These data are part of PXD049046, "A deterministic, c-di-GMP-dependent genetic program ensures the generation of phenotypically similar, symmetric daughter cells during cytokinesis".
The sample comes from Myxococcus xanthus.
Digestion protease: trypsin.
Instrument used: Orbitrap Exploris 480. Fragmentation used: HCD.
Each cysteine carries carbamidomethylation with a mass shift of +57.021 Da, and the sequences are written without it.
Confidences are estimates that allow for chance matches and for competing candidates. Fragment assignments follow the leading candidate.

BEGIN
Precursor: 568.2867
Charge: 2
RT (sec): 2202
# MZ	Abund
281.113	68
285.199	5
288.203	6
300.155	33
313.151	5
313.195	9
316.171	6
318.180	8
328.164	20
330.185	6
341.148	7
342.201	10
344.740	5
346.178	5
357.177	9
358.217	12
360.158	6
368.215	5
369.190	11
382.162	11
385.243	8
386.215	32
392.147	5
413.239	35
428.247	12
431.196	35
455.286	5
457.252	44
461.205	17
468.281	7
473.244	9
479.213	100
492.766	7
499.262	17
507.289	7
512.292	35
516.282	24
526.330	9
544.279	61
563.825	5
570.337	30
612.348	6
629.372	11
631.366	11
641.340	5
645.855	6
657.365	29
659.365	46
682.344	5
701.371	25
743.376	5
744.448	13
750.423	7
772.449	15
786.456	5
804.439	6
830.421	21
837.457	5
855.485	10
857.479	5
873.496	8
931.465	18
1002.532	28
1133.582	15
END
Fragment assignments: 281.113 is y2, 382.162 is y3, 479.213 is y4, 316.171 is b3, 431.196 is b4, 544.279 is b5, 657.365 is b6, 1002.532 is b9, 461.205 is y4-H2O, 837.457 is b8-H2O, 516.282 is a5, 629.372 is a6, 300.155 is internal-LAD, 328.164 is internal-PTF-H2O, 342.201 is internal-DLI, 346.178 is internal-PTF, 413.239 is internal-LADL
ID: MLADLIPTFD
ID confidence: firm
Mods: none
Precursor mass error: -3.7 ppm
Intensity explained: 47%
Backbone bonds with an ion: 7 of 9
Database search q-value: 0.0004
Protein: NADH-quinone oxidoreductase subunit D (nuoD, Q1D8S7)
Protein positions: 395-404
Observed mass: 1134.559 Da
Specificity: one end was not made by the enzyme